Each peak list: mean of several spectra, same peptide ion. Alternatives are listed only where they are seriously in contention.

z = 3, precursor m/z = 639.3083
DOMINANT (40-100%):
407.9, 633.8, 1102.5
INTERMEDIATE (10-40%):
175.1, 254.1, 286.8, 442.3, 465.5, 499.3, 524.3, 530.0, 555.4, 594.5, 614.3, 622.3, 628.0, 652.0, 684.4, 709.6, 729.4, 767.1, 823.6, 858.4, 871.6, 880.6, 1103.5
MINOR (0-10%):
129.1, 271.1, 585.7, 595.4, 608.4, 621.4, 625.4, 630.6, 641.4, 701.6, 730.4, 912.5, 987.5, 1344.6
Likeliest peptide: NRLDDDEEDLELQRR
Reliability: confident
Also possible: none found
Elemental formula: C76H126N26O32
Bond coverage: 11 of 14
Order not shown by the fragments: N1-R2, L12-R14
Ion assignments:
175.1: y1
286.8: y4²⁺
701.6: y5
407.9: y6²⁺
465.5: y7²⁺
530.0: y8²⁺
594.5: y9²⁺
652.0: y10²⁺
709.6: y11²⁺
767.1: y12²⁺
823.6: y13²⁺
271.1: b2
499.3: b4
614.3: b5
858.4: b7
987.5: b8
1102.5: b9
608.4: b10²⁺
1344.6: b11
871.6: b14²⁺
442.3: y3-NH3
555.4: y4-NH3
684.4: y5-NH3
912.5: y7-NH3
254.1: b2-NH3
729.4: b6 or b12²⁺
1103.5: b9 isotope

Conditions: Taxonomy: Zea mays. Fragmentation = HCD. MS2 resolution: low (0.5 m/z tolerance).